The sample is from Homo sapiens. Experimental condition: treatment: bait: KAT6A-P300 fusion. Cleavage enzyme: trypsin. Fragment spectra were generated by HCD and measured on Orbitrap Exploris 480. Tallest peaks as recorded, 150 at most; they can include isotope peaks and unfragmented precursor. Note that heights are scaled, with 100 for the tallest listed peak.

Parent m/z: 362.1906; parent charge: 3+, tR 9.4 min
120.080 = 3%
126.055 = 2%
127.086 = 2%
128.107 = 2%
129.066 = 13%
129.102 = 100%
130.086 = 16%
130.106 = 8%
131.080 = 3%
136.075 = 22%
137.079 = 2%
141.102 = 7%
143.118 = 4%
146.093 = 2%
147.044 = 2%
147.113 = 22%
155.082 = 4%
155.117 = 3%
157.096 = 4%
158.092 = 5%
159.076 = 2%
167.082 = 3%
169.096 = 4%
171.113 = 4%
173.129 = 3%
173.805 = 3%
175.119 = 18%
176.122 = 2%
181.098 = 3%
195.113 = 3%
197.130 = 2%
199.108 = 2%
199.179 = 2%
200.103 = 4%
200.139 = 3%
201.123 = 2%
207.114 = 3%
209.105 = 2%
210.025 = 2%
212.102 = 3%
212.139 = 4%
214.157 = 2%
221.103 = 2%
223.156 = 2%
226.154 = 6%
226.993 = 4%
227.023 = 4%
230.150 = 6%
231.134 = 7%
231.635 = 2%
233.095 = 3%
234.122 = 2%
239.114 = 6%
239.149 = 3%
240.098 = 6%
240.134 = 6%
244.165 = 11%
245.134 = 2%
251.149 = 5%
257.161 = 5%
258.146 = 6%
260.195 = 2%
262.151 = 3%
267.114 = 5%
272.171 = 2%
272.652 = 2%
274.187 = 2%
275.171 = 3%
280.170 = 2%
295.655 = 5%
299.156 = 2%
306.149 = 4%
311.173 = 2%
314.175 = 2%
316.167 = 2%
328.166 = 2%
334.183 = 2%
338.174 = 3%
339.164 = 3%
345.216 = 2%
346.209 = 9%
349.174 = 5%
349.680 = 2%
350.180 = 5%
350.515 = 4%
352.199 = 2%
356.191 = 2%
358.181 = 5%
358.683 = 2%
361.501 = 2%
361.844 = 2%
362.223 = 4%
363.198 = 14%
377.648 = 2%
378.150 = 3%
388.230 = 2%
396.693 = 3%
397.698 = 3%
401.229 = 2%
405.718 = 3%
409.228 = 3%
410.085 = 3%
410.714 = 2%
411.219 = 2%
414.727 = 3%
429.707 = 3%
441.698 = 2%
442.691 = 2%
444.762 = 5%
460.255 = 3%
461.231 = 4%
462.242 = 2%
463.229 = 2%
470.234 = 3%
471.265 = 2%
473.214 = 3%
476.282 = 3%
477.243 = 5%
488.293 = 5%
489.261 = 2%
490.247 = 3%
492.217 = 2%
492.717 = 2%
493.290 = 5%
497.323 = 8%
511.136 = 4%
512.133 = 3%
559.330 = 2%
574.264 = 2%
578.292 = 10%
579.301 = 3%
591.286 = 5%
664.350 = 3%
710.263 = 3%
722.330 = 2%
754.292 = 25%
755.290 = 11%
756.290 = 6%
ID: QQLHTMAQK (confidence 0.99)
Modified residues: none
Elemental formula: C45H77N15O14S
Calculated monoisotopic mass: 1083.5495 Da
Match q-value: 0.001
Source protein: Histone deacetylase complex subunit SAP130 (SAP130, Q9H0E3)
Stretches of unproven order: none
Annotated peaks:
147.113  y1
275.171  y2
346.209  y3
477.243  y4
578.292  y5
358.181  y6^2+
414.727  y7^2+
129.102  y1-H2O
130.086  y1-NH3
257.161  y2-H2O
258.146  y2-NH3
349.174  y6-H2O^2+
405.718  y7-H2O^2+
470.234  y8-NH3^2+
239.114  b2-H2O
240.098  b2-NH3
352.199  b3-H2O
489.261  b4-H2O
490.247  b4-NH3
245.134  b4-H2O^2+
591.286  b5-NH3
295.655  b5-H2O^2+
722.330  b6-NH3
396.693  b7-H2O^2+
356.191  precursor-H2O^3+
130.106  y1-H2O 13C
358.683  y6^2+ 13C
579.301  y5 13C